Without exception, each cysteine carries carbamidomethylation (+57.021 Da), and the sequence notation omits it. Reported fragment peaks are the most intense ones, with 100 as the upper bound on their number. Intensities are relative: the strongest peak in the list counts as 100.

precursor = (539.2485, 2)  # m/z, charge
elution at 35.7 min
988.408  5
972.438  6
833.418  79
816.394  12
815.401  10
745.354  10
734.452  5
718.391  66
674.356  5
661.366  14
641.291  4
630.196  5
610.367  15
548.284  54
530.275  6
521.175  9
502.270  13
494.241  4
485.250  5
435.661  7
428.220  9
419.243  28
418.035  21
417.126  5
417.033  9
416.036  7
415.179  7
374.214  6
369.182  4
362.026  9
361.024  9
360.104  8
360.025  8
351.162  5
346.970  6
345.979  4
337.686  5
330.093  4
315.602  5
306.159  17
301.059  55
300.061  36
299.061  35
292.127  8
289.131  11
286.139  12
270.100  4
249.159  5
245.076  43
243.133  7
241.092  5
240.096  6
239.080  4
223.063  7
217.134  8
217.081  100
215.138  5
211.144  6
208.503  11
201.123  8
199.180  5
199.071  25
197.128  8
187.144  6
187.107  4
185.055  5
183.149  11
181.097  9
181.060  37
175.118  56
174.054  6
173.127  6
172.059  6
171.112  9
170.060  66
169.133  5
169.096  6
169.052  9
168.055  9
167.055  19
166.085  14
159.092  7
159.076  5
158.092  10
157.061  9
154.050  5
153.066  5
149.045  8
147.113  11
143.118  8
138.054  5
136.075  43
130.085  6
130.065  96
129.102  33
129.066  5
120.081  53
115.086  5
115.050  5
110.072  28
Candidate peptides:
1. DEDGLEIMR | 99%
Mods: none
Theoretical neutral mass: 1076.4808 Da
Mass error: +1.5 ppm
Neutral mass: 1076.482 Da
Residues the ladder does not order: D1-E2
Ion assignments: y_1-NH3 (158.092); y_1 (175.118); a_2 (217.081); b_2 (245.076); DGL internal (286.139); y_2-NH3 (289.131); y_2 (306.159); b_3 (360.104); EDGL internal (415.179); b_4 (417.126); y_3 (419.243); y_4-H2O (530.275); y_4 (548.284); y_5 (661.366); y_6 (718.391); y_7-H2O (815.401); y_7-NH3 (816.394); y_7 (833.418)

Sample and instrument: Peptides were produced with trypsin as the protease. Fragmentation: HCD; instrument: Q Exactive.